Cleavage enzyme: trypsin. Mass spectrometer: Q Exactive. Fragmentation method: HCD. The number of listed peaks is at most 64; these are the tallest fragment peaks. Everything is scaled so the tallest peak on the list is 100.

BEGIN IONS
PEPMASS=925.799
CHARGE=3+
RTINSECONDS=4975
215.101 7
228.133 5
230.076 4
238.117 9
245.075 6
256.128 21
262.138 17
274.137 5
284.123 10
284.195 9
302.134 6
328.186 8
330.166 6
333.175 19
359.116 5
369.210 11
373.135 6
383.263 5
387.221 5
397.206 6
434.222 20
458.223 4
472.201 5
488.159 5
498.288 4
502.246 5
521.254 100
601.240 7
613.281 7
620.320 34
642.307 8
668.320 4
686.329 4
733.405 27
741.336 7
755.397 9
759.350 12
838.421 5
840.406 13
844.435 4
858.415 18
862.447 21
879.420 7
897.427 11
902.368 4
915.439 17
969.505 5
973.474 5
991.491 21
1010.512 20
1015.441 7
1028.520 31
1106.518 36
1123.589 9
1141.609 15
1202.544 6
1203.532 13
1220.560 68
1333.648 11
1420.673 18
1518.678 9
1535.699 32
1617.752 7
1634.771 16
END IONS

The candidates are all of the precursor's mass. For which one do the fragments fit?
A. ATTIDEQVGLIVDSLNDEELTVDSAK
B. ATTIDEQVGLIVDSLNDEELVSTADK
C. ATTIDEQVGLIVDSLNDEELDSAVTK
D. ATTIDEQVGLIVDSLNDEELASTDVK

B fits best.

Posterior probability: 99%
Fragment ions: 262.138 is y2 | 333.175 is y3 | 434.222 is y4 | 521.254 is y5 | 620.320 is y6 | 733.405 is y7 | 862.447 is y8 | 991.491 is y9 | 1106.518 is y10 | 1220.560 is y11 | 1333.648 is y12 | 1420.673 is y13 | 1535.699 is y14 | 1634.771 is y15 | 274.137 is b3 | 387.221 is b4 | 502.246 is b5 | 759.350 is b7 | 858.415 is b8 | 915.439 is b9 | 1028.520 is b10 | 1141.609 is b11 | 844.435 is y8-H2O | 973.474 is y9-H2O | 1202.544 is y11-H2O | 1203.532 is y11-NH3 | 1518.678 is y14-NH3 | 1617.752 is y15-NH3 | 256.128 is b3-H2O | 369.210 is b4-H2O | 613.281 is b6-H2O | 741.336 is b7-H2O | 840.406 is b8-H2O | 897.427 is b9-H2O | 1010.512 is b10-H2O | 1123.589 is b11-H2O | 215.101 is internal VD | 228.133 is internal QV | 230.076 is internal ND | 245.075 is internal DE | 284.123 is internal VDS-H2O | 284.195 is internal GLI | 302.134 is internal VDS | 328.186 is internal IVD | 330.166 is internal TID | 359.116 is internal NDE | 373.135 is internal DEQ | 383.263 is internal VGLI | 472.201 is internal DEQV | 488.159 is internal NDEE